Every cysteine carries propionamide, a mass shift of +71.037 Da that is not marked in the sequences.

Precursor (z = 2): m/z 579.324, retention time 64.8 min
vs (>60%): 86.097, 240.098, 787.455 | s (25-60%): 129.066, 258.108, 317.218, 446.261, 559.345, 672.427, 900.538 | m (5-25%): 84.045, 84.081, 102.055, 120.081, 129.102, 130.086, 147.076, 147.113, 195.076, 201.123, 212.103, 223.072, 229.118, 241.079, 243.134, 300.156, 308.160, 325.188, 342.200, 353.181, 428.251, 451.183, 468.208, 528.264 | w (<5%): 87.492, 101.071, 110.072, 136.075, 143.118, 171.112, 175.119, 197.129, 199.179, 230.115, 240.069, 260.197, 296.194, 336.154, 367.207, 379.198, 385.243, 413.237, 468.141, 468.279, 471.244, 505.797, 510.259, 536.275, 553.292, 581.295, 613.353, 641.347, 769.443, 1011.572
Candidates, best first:
  EQIDIIEGIK (99%)
Monoisotopic mass: 1156.6340 Da; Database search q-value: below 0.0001; Measured neutral mass: 1156.633 Da; Order taken from the database: E1-Q2
Annotation: 147.113 y1; 260.197 y2; 317.218 y3; 446.261 y4; 559.345 y5; 672.427 y6; 787.455 y7; 900.538 y8; 258.108 b2; 129.102 y1-H2O; 130.086 y1-NH3; 428.251 y4-H2O; 769.443 y7-H2O; 1011.572 y9-NH3; 505.797 y9-H2O++; 240.098 b2-H2O; 241.079 b2-NH3; 353.181 b3-H2O; 468.208 b4-H2O; 581.295 b5-H2O; 102.055 a1; 230.115 a2; 143.118 internal GI-CO; 171.112 internal GI; 201.123 internal ID-CO; 229.118 internal ID; 243.134 internal IE; 300.156 internal IEG; 342.200 internal IDI; 413.237 internal IIEG; 471.244 internal DIIE; 84.045 E-H2O immonium; 84.081 K-NH3 immonium; 86.097 L/I immonium; 101.071 Q immonium

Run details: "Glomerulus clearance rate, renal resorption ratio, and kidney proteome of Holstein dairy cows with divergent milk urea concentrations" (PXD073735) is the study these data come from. The sample material stems from Bos taurus. The sample: strain: German Holstein; material: kidney cortex and medulla; medium: total mixed ration, 15% crude protein. Cleavage enzyme: trypsin. Instrument | Q Exactive HF.